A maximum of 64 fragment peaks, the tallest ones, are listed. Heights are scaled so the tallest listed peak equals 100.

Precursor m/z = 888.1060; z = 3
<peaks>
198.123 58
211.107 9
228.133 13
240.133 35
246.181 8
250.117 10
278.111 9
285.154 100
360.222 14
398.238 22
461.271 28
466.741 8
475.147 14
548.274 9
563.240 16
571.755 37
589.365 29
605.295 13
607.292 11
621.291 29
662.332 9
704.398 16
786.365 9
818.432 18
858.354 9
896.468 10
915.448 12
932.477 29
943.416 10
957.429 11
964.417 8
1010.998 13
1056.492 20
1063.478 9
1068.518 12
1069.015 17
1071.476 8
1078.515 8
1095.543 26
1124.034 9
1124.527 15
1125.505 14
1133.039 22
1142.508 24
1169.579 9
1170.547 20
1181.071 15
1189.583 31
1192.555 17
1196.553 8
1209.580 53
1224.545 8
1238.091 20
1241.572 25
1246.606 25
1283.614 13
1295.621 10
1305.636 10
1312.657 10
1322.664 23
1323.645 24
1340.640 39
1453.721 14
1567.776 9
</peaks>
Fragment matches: 246.181 [y2 +VK]; 360.222 [y3 +N]; 461.271 [y4 +T]; 589.365 [y5 +K]; 704.398 [y6 +D]; 818.432 [y7 +N]; 932.477 [y8 +N]; 466.741 [y8^2]; 1095.543 [y9 +Y]; 548.274 [y9^2]; 1209.580 [y10 +N]; 605.295 [y10^2]; 1322.664 [y11 +I]; 896.468 [y15^2]; 1010.998 [y17^2 +ND]; 1068.518 [y18^2 +D]; 1133.039 [y19^2 +E]; 1189.583 [y20^2 +L]; 1246.606 [y21^2 +N]; 285.154 [b2 +(+57.02)-LN]; 398.238 [b3 +L]; 1142.508 [b9]; 571.755 [b9^2]; 1241.572 [b10 +V]; 621.291 [b10^2]; 1340.640 [b11 +V]; 1453.721 [b12 +I]; 1567.776 [b13 +N]; 915.448 [y8-NH3]; 1078.515 [y9-NH3]; 1192.555 [y10-NH3]; 1305.636 [y11-NH3]; 1124.034 [y19-H2O^2]; 1124.527 [y19-NH3^2]; 1181.071 [y20-NH3^2]; 1238.091 [y21-NH3^2]; 563.240 [b9-NH3^2]; 1224.545 [b10-NH3]; 228.133 [int(NL)]; 250.117 [int(NY-CO)]; 278.111 [int(NY)]; 1069.015 [y18^2 iso1]
Best hit: (+57.02)-LNLEDNDRDVVINYNNDKTNVK 0.85; or something else 0.15
Molecular formula: C111H180N34O42
Calculated monoisotopic mass: 2661.2994 Da
Explained intensity: 72%
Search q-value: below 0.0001
Organism: Phaeodactylum tricornutum
Precursor neutral mass: 2661.296 Da
Order not shown by the fragments: N6-D7, R8-D9, V21-K22

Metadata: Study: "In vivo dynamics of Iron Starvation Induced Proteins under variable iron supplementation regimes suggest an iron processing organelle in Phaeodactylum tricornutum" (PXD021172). Sample organism: Phaeodactylum tricornutum. Sample details: material: cells. The peptides result from digestion with trypsin. The mass spectrometer used for acquisition was Q Exactive Plus.